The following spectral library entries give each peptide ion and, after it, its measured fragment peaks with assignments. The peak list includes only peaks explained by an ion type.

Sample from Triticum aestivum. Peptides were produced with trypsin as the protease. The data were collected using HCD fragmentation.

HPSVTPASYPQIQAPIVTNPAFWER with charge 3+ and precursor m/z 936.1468
110.072   8 = immonium H
120.081   18 = immonium F
136.076   25 = immonium Y
159.092   5 = immonium W
169.097   6 = int PA
175.120   10 = y1
183.150   21 = int PI-CO
198.124   7 = int PQ-CO
211.145   17 = int PI
212.104   6 = int NP
226.119   41 = int PQ
235.120   18 = b2
242.151   14 = int QI
310.215   6 = int PIV
339.203   11 = int PQI
467.263   13 = int PQIQ
522.267   8 = b5
538.299   6 = int PQIQA
665.356   7 = y11 2+
690.359   5 = b7
759.387   12 = b8-H2O
777.391   14 = b8
805.404   33 = y6
912.461   7 = a9
919.447   13 = y7
922.448   25 = b9-H2O
940.457   55 = b9
1020.496   28 = y8
1119.566   23 = y9
1165.567   20 = b11
1278.656   8 = b12
1329.699   100 = y11
1400.742   24 = y12
1477.763   11 = b14
Confidence in the match: confident, 99%

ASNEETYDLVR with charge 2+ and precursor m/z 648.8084
131.081   22 = a2
136.076   44 = immonium Y
141.067   10 = b2-H2O
159.077   19 = b2
175.119   69 = y1
257.162   11 = y2-NH3
274.188   14 = y2
387.271   39 = y3
402.165   10 = b4
502.299   27 = y4
665.365   48 = y5
766.412   100 = y6
877.438   19 = y7-H2O
895.453   87 = y7
1006.492   13 = y8-H2O
1024.497   36 = y8
1121.516   11 = y9-NH3
1138.533   18 = y9
Confidence in the match: confident, 99%

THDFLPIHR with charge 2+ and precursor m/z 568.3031
110.072   54 = immonium H
112.088   3 = immonium R-NH3
120.081   12 = immonium F
158.093   5 = y1-NH3
175.119   39 = y1
211.120   13 = a2
211.145   5 = int LP
221.105   6 = b2-H2O
239.115   64 = b2
253.095   15 = int HD
295.154   7 = y2-NH3
312.180   6 = y2
336.132   7 = b3-H2O
354.142   30 = b3
400.165   4 = int HDF
473.219   4 = a4
501.210   12 = b4
505.291   12 = y4-NH3
517.782   20 = y8 2+
522.316   52 = y4
559.792   3 = prec-NH3 2+
614.295   5 = b5
635.399   15 = y5
782.470   49 = y6
880.472   10 = y7-NH3
897.497   100 = y7
Confidence in the match: confident, 99%

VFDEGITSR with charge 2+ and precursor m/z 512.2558
112.087   8 = immonium R-NH3
120.081   100 = immonium F
158.093   11 = y1-NH3
175.119   47 = y1
219.150   43 = a2
247.146   8 = b2
363.199   6 = y3
533.305   29 = y5
662.348   34 = y6
777.376   71 = y7
924.445   25 = y8
Confidence in the match: confident, 99%

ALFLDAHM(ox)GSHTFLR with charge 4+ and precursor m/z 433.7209
110.072   36 = immonium H
120.081   100 = immonium F
157.134   52 = a2
175.120   14 = y1
181.109   2 = int AH-CO
185.129   10 = b2
201.124   2 = int LD-CO
209.104   7 = int AH
229.118   4 = int LD
233.165   31 = int LF-CO
261.161   7 = int LF
271.180   4 = y2-NH3
288.203   4 = y2
324.130   9 = int DAH
376.187   3 = int FLD
409.219   3 = y7 2+
429.871   2 = y11 3+
450.739   5 = y8-CH4SO 2+
467.564   3 = y12 3+
482.737   4 = y8 2+
519.268   13 = y9-CH4SO 2+
536.320   11 = y4
551.271   10 = y9 2+
554.785   3 = y10-CH4SO 2+
555.284   3 = y10-CH4SO 2+ M+1
586.788   5 = y10 2+
612.300   14 = y11-CH4SO 2+
635.293   3 = y11-H2O 2+
644.299   11 = y11 2+
668.845   5 = y12-CH4SO 2+
673.377   4 = y5
700.842   4 = y12 2+
760.419   2 = y6
817.433   19 = y7
900.470   19 = y8-CH4SO
964.473   6 = y8
Confidence in the match: confident, 99%

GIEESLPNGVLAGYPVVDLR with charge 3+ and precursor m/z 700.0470
136.076   100 = immonium Y
143.118   49 = a2
171.113   26 = b2
175.120   47 = y1
242.152   10 = int LAG
269.126   13 = int PNG
288.204   65 = y2
300.159   10 = b3
349.714   20 = y6 2+
368.196   16 = int PNGV
502.298   15 = y4
601.352   10 = y11 2+
629.312   11 = b6
698.422   79 = y6
918.504   48 = y8
989.543   34 = y9
1102.628   23 = y10
Confidence in the match: confident, 99%